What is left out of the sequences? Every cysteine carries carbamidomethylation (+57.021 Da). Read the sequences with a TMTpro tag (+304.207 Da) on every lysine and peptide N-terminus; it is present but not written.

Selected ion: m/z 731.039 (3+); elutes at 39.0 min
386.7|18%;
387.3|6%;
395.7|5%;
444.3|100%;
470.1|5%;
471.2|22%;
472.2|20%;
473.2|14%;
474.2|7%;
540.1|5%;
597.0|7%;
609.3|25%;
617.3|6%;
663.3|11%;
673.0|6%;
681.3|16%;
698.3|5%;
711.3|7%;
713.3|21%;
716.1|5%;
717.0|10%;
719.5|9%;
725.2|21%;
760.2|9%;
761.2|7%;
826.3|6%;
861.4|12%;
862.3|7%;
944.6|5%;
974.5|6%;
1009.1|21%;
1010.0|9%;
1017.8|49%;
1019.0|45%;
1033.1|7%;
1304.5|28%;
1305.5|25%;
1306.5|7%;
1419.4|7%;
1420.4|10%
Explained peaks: 540.1 -> y4 | 760.2 -> y6 | 861.4 -> y7 | 974.5 -> y8 | 1304.5 -> y12 | 1419.4 -> y13 | 386.7 -> b4++ | 444.3 -> b5++ | 609.3 -> b9++ | 716.1 -> b11++ | 826.3 -> b13++ | 597.0 -> b14+++ | 1009.1 -> b16++ | 673.0 -> b16+++ | 725.2 -> parent-H2O+++ | 862.3 -> y7 13C | 1305.5 -> y12 13C
Potential peptides:
* RPVDDGGSEITGYHVER (0.99)
Calculated mass: 2190.0990 Da
Matched intensity: 51%
Cleavages seen: 8 of 16
Source protein: Titin (TTN, Q8WZ42)
Location: 21521-21537
Species: Homo sapiens
Measured neutral mass: 2190.095 Da
Stretches of unproven order: R1-D4, G6-E9, G12-Y13, V15-E16

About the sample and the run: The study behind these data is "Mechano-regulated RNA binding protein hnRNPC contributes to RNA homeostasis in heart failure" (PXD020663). Derived from Homo sapiens. The study asks how extracellular matrix remodelling in heart failure changes the RNA-binding protein hnRNPC, its localisation to the sarcomeric Z-disk, and alternative splicing. The proteomics part uses hnRNPC immunoprecipitation and TMT-labelled quantitative proteomics. Digested with trypsin. Setup: Orbitrap Fusion Lumos, CID. Fragment masses are of low resolution, good to about 0.5 m/z.